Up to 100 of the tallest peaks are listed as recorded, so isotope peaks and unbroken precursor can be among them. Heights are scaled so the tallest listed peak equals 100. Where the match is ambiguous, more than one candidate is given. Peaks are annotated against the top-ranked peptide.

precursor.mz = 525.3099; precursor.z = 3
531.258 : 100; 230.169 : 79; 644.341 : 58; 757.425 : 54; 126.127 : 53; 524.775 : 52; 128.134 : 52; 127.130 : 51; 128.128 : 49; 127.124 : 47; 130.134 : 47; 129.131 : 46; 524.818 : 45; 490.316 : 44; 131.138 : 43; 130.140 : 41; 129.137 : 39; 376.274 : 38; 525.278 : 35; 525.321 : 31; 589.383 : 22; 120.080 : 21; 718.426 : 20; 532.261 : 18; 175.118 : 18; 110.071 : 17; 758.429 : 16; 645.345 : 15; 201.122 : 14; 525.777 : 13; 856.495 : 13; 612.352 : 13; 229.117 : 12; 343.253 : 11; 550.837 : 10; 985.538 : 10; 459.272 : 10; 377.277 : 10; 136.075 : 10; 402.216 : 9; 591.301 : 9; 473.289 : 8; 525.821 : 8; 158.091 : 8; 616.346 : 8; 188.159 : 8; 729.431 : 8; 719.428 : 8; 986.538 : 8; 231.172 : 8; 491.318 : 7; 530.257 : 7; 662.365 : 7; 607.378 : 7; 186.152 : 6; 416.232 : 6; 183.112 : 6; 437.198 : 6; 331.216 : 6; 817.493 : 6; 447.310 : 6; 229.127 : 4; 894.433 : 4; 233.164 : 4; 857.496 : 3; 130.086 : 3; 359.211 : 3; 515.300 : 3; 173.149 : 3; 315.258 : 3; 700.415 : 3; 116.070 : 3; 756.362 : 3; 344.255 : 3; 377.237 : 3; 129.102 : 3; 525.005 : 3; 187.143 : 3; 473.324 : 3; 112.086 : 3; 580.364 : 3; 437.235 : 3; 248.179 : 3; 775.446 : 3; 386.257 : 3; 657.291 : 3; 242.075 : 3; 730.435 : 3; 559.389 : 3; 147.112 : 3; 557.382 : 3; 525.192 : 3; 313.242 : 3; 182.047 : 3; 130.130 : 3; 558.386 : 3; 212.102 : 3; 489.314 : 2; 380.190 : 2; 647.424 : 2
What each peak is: 126.127 = reporter | 127.124 = reporter | 127.130 = reporter | 128.128 = reporter | 128.134 = reporter | 129.131 = reporter | 129.137 = reporter | 130.130 = reporter | 130.134 = reporter | 130.140 = reporter | 131.138 = reporter | 201.122 = DL-CO internal | 229.117 = DL internal | 230.169 = intact tag | 231.172 = intact tag+i | 331.216 = a1 | 359.211 = b1 | 376.274 = y1 | 377.277 = y1+i | 416.232 = b2 | 473.289 = y2-NH3 | 490.316 = y2 | 491.318 = y2+i | 531.258 = b3 | 532.261 = b3+i | 589.383 = y3 | 616.346 = a4 | 644.341 = b4 | 645.345 = b4+i | 700.415 = y4-H2O | 718.426 = y4 | 719.428 = y4+i | 729.431 = a5 | 730.435 = a5+i | 757.425 = b5 | 758.429 = b5+i | 817.493 = y5 | 856.495 = b6 | 857.496 = b6+i | 985.538 = b7 | 986.538 = b7+i
Proposed sequence: [+229.1629]-EGDLIVEVNK[+229.1629]
Estimated confidence: 0.99
Mods: a TMT 6/10/11-plex tag on the N-terminus and a TMT 6/10/11-plex tag on K10
Formula: C64[13C]8H122N14[15N]2O22
Calculated monoisotopic mass: 1572.9129 Da
Precursor error: -3.2 ppm
Backbone bonds with an ion: 9 of 9
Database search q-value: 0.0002
Residues the ladder does not order: none
Further peaks fit a co-eluting peptide: [+229.1629]-GDIFLVR (2+), giving 175.118 = y1 | 402.216 = b2 | 515.300 = b3 | 647.424 = y5 | 662.365 = b4 | 775.446 = b5

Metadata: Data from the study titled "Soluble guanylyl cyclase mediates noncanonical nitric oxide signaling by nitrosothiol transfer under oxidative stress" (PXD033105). Species in the dataset: Mus musculus and Rattus norvegicus. Protease: trypsin. Note that the instrument was Q Exactive HF.